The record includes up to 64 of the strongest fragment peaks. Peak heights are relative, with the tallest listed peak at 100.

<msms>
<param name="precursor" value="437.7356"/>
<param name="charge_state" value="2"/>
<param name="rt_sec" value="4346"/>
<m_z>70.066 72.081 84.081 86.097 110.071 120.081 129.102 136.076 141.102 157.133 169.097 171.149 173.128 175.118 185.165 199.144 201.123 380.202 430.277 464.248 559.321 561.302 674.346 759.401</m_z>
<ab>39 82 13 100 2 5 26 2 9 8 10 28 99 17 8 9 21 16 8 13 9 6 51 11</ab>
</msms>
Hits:
1) SLDEAALR (confidence 98%)
PTMs: none
Precursor mass error: +1.2 ppm
Backbone bonds with an ion: 4 of 7
Source protein: Replication-associated recombination protein A (rarA, Q88FT0)
Location: 162-169
Taxon: Pseudomonas putida
Residues whose order the peaks leave open: S1-L2, A5-L7
Labelled peaks: [(86.097, "immonium L/I"), (173.128, "a2"), (175.118, "y1"), (201.123, "b2"), (430.277, "y4"), (559.321, "y5"), (674.346, "y6")]

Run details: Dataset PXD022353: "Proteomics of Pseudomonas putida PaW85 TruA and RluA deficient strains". The origin of the sample is Pseudomonas putida KT2440. Recorded for this sample: strain: PaW85 (KT2440 isogenic); material: whole cells; genotype: truA deletion; medium: M9 glucose + casamino acids; time: mid-log phase. Digestion was done with trypsin. Spectra from LTQ Orbitrap XL.